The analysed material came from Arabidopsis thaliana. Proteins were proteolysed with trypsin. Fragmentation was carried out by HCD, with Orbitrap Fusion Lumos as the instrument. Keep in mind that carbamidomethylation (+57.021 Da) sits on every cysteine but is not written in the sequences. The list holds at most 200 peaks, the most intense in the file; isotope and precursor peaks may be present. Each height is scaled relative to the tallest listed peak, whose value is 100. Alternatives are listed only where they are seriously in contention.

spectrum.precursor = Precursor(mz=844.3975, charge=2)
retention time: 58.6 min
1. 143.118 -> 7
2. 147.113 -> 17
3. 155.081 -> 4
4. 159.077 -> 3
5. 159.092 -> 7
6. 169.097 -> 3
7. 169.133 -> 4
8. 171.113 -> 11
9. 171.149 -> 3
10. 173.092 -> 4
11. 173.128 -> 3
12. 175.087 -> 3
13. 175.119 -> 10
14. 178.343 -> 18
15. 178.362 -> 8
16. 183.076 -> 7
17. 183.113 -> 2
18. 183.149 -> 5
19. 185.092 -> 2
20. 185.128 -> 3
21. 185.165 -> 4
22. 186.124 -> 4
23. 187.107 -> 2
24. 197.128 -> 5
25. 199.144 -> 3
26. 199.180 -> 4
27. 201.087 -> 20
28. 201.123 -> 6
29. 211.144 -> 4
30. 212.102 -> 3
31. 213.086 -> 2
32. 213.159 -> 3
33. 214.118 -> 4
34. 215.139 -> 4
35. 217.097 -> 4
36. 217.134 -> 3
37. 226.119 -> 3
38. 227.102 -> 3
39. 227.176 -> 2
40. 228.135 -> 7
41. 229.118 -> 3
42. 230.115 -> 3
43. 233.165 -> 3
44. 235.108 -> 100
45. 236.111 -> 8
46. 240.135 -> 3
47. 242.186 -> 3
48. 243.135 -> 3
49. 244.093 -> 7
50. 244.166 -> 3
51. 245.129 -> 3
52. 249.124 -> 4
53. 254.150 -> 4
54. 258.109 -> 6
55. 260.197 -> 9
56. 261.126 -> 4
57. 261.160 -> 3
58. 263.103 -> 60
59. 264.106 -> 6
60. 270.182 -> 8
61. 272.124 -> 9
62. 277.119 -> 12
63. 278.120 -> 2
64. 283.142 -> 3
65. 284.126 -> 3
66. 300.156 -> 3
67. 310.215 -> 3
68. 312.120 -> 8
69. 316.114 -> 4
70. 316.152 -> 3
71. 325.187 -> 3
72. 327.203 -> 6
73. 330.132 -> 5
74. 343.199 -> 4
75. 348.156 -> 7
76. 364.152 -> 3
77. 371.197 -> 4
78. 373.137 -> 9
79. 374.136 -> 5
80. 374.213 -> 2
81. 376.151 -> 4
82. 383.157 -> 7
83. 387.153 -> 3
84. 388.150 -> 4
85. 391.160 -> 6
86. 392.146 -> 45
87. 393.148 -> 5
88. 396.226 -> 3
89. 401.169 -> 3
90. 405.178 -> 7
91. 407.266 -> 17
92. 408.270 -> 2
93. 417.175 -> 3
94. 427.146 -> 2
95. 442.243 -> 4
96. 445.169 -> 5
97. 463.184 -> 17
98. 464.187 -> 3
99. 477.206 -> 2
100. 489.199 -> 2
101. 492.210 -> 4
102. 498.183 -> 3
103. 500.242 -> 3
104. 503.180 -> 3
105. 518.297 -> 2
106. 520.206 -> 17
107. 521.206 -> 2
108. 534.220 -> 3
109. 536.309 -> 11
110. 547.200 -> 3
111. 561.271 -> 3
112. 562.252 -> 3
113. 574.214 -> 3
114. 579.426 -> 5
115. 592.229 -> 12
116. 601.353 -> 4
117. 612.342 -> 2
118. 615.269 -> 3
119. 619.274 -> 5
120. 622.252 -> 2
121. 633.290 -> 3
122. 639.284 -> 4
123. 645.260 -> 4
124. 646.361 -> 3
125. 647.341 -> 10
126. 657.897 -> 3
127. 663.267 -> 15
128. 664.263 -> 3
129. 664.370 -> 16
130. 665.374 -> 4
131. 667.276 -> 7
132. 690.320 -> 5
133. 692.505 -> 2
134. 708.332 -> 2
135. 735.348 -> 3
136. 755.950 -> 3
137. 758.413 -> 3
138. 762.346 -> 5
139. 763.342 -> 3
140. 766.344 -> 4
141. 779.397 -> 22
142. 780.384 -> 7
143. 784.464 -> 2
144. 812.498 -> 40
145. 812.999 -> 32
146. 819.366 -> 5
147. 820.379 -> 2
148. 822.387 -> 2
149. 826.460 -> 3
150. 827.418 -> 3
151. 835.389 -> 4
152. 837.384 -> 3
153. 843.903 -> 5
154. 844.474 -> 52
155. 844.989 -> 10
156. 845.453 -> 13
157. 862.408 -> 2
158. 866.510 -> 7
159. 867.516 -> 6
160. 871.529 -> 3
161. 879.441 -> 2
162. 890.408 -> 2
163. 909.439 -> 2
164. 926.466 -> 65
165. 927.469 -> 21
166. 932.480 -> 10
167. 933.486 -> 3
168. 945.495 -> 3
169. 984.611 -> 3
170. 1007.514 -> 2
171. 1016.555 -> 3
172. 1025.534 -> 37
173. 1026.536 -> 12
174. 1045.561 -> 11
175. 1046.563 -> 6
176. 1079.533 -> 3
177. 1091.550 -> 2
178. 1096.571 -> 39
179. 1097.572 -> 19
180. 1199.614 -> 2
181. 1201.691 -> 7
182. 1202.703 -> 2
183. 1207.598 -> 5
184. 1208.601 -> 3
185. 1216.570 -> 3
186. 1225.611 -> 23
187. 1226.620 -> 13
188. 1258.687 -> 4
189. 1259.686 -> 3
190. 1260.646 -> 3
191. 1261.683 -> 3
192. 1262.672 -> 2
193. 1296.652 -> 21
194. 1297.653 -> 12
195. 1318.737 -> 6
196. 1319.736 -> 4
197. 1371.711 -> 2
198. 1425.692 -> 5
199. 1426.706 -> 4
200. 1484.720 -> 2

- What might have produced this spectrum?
  DFEAEAVFDQEFIK
ID confidence: near certain

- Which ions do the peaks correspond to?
  143.12  internal AV-CO
147.11  y1+
171.11  internal AV
173.09  internal EA-CO
183.08  internal EA-H2O
201.09  internal EA
230.12  internal QE-CO
233.17  internal FI-CO
235.11  a2+
236.11  a2+ isotope
242.19  y2-H2O+
244.09  internal DQ
249.12  internal FE-CO
258.11  internal QE
260.20  y2+
261.16  internal FI
263.10  b2+
264.11  b2+ isotope
272.12  internal AEA
277.12  internal FE
278.12  internal FE isotope
300.16  internal EAV
312.12  internal EAE-H2O
330.13  internal EAE
348.16  internal FEA
364.15  a3+
373.14  internal DQE
391.16  internal FDQ
392.15  b3+
393.15  b3+ isotope
401.17  internal EAEA
405.18  internal QEF
407.27  y3+
408.27  y3+ isotope
445.17  b4-H2O+
463.18  b4+
464.19  b4+ isotope
518.30  y4-H2O+
520.21  internal FDQE
521.21  internal FDQE isotope
536.31  y4+
574.21  b5-H2O+
592.23  b5+
645.26  b6-H2O+
646.36  y5-H2O+
647.34  y5-NH3+
663.27  b6+
664.37  y5+
665.37  y5+ isotope
779.40  y6+
835.39  precursor-H2O++
909.44  y7-NH3+
926.47  y7+
927.47  y7+ isotope
1007.51  y8-H2O+
1025.53  y8+
1026.54  y8+ isotope
1079.53  y9-NH3+
1096.57  y9+
1097.57  y9+ isotope
1207.60  y10-H2O+
1208.60  y10-H2O+ isotope
1225.61  y10+
1226.62  y10+ isotope
1296.65  y11+
1297.65  y11+ isotope
1425.69  y12+
1426.71  y12+ isotope

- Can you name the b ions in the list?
  b2, b3, b4, b5 and b6.

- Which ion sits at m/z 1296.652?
  m/z 1296.652 is assigned as y11+, that is, the last 11 residues (AEAVFDQEFIK), charge 1+.

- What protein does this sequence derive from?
  2-Cys peroxiredoxin BAS1, chloroplastic (BAS1, Q96291), residues 81 to 94 (other genes whose proteins hold it: 5).